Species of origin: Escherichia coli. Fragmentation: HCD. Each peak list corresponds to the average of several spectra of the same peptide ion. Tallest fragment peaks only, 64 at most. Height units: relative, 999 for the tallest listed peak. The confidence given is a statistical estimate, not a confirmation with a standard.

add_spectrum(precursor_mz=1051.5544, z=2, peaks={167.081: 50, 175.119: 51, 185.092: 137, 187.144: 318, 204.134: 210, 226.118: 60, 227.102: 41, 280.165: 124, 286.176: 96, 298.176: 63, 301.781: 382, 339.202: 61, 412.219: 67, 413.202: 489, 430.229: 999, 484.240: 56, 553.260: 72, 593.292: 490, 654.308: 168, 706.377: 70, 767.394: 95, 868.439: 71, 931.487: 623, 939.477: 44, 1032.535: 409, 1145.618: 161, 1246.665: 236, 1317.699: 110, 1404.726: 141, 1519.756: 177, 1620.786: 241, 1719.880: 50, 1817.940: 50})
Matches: {"TLAPSLDSATITPQIYPEGK": "99%"}
Explained intensity: 83%; Protein match: ATP-dependent 6-phosphofructokinase isozyme 2 (pfkB, P06999); Residues: 8-27
Labelled peaks:
204.134  y2
430.229  y4
593.292  y5
706.377  y6
931.487  y8
1032.535  y9
1145.618  y10
1246.665  y11
1317.699  y12
1404.726  y13
1519.756  y14
1719.880  y16
286.176  b3
412.219  y4-H2O
413.202  y4-NH3
767.394  b8-H2O
939.477  b10-H2O
187.144  a2
167.081  internal PS-H2O
185.092  internal PS
226.118  internal PQ
227.102  internal PE
280.165  internal PSL-H2O
298.176  internal PSL
339.202  internal PQI